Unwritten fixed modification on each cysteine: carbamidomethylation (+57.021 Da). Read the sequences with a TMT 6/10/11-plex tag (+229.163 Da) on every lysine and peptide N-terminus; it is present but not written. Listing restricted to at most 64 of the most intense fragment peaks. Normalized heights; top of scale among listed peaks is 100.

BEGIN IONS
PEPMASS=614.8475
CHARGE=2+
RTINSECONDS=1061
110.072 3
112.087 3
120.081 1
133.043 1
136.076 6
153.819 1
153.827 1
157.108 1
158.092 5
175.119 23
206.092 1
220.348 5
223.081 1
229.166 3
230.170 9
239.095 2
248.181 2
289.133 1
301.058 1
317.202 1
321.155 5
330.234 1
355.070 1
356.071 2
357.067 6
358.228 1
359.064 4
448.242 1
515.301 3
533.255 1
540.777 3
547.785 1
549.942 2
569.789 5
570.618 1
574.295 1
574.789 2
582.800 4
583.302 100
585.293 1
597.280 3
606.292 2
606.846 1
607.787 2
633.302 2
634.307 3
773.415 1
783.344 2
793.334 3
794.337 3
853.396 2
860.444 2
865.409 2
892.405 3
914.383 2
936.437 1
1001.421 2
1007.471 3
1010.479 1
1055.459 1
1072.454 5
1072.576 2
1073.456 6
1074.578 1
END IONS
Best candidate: QAGSLVGPDR (60%)
Neutral mass: 1227.680 Da
Fragment matches:
175.119 y1
358.228 b1
157.108 y1-18
158.092 y1-17
330.234 a1
112.087 imm. R-17
230.170 intact tag
Another precursor seems to contribute: SMGECVYR [z=2] - b2 448.242, y4 597.280, b4 634.307, y6 783.344, b5 794.337, y7 914.383

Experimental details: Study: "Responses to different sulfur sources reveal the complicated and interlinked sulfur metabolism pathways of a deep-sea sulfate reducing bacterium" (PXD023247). The specimen is from Oceanidesulfovibrio marinus. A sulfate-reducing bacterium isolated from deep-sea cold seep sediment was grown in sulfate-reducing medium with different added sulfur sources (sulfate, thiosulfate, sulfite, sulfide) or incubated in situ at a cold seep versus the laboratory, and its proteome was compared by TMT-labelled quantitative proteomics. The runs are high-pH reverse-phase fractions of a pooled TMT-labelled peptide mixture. The sample: run type: fraction series; strain: CS1; material: cells. Cleavage enzyme: trypsin. Mass spectrometer: Q Exactive Plus. Fragmentation method: HCD.